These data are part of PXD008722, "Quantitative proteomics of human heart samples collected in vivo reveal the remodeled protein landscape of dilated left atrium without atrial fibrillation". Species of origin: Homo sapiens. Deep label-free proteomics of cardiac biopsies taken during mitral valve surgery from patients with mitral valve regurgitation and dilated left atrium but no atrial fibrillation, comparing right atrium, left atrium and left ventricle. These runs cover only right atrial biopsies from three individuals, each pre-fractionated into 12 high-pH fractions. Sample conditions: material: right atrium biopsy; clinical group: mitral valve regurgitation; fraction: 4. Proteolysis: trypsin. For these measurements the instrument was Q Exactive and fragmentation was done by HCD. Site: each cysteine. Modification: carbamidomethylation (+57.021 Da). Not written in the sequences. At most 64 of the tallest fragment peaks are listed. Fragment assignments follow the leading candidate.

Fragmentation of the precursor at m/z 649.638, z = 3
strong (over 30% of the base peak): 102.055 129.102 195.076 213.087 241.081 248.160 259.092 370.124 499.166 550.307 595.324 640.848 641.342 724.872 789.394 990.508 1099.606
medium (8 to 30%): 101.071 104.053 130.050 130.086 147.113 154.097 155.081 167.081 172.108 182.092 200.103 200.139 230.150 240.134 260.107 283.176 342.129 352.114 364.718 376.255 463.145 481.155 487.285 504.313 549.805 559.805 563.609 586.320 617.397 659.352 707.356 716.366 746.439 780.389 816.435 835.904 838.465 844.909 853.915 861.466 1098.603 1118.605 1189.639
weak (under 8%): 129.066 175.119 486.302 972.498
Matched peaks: y1 (147.113), y2 (248.160), y3 (376.255), y4 (504.313), y5 (617.397), y6 (746.439), y7 (861.466), y8 (990.508), y9 (1118.605), y9++ (559.805), y10 (1189.639), y10++ (595.324), y11++ (659.352), y12++ (724.872), y13++ (789.394), y14++ (853.915), b2 (241.081), b3 (370.124), b4 (499.166), y1-H2O (129.102), y1-NH3 (130.086), y2-H2O (230.150), y4-H2O (486.302), y4-NH3 (487.285), y6-H2O++ (364.718), y8-H2O (972.498), y10-H2O++ (586.320), y12-NH3++ (716.366), y13-H2O++ (780.389), y14-H2O++ (844.909), b3-H2O (352.114), b4-H2O (481.155), a2 (213.087), a3 (342.129), internal-QA-CO (172.108), internal-QA (200.103), internal-AK (200.139), internal-EE (259.092), internal-MQ (260.107), imm Q (101.071), imm E (102.055), imm M (104.053)
Sequence: (pyro)-QEEEMQAKEDELQKTK 99%
Mods: cyclisation to pyroglutamate on the N-terminus
Formula: C80H131N21O33S
Monoisotopic mass: 1945.8939 Da
Share of listed intensity explained: 73%
Bonds covered: 14 of 15
Source protein: Myosin-11 (MYH11, P35749)
Position in protein: 850-865
Species: Homo sapiens
Observed mass: 1945.892 Da